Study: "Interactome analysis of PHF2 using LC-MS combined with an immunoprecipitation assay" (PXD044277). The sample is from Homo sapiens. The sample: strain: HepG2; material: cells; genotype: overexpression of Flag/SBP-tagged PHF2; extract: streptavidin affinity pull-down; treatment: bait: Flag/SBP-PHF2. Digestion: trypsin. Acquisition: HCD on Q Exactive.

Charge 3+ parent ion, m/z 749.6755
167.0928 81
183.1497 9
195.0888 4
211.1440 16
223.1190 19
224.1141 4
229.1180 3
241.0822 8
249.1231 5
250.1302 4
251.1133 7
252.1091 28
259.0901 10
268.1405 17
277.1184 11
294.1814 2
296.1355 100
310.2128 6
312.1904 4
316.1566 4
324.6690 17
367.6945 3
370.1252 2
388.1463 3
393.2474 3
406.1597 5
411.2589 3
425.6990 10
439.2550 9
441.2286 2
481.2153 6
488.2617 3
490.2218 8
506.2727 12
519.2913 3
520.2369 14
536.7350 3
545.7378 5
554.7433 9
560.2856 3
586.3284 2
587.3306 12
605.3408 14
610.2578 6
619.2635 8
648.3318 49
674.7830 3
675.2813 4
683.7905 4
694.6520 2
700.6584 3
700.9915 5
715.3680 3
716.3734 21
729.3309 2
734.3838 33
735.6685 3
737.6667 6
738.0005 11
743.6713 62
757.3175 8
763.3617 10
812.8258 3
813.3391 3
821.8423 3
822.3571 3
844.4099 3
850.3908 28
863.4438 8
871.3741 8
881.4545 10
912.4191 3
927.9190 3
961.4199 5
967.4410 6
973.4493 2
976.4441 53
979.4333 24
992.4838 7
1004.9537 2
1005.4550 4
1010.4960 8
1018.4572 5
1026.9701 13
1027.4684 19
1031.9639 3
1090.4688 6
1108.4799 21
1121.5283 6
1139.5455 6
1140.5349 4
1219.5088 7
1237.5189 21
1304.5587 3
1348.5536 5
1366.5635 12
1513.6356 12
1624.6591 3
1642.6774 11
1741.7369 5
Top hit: H(cam)TPLVEFEEEESDKRESE (prob. 60%) or (cam)-HTPLVEFEEEESDKRESE (prob. 25%)
Peak labels, taking the likeliest candidate: 167.0928 is a1, 183.1497 is int. PL-CO, 211.1440 is int. PL, 229.1180 is int. VE, 249.1231 is int. EF-CO, 252.1091 is y4-NH3^2, 268.1405 is a2, 277.1184 is int. EF, 294.1814 is int. TPL-H2O, 296.1355 is b2, 310.2128 is int. PLV, 312.1904 is int. TPL, 316.1566 is y5-NH3^2, 324.6690 is y5^2, 367.6945 is b6^2, 406.1597 is int. EFE, 411.2589 is int. TPLV, 425.6990 is y7^2, 439.2550 is int. PLVE, 441.2286 is b7^2, 481.2153 is y8-H2O^2, 488.2617 is b4-H2O, 490.2218 is y8^2, 506.2727 is b4, 520.2369 is y4, 545.7378 is y9-H2O^2, 554.7433 is y9^2, 586.3284 is int. PLVEF, 587.3306 is b5-H2O, 605.3408 is b5, 610.2578 is y10-H2O^2, 619.2635 is y10^2, 648.3318 is y5, 674.7830 is y11-H2O^2, 675.2813 is y11-H2O^2 isotope, 683.7905 is y11^2, 715.3680 is int. PLVEFE, 716.3734 is b6-H2O, 734.3838 is b6, 743.6713 is prec-H2O^3, 757.3175 is y12^2, 763.3617 is y6, 812.8258 is y13-H2O^2, 821.8423 is y13^2, 850.3908 is y7, 863.4438 is b7-H2O, 871.3741 is y14^2, 881.4545 is b7, 927.9190 is y15^2, 961.4199 is y8-H2O, 967.4410 is y16-H2O^2, 976.4441 is y16^2, 979.4333 is y8, 992.4838 is b8-H2O, 1010.4960 is b8, 1018.4572 is y17-NH3^2, 1026.9701 is y17^2, 1027.4684 is y17^2 isotope, 1090.4688 is y9-H2O, 1108.4799 is y9, 1121.5283 is b9-H2O, 1139.5455 is b9, 1219.5088 is y10-H2O, 1237.5189 is y10, 1348.5536 is y11-H2O, 1366.5635 is y11, 1513.6356 is y12, 1624.6591 is y13-H2O, 1642.6774 is y13, 1741.7369 is y14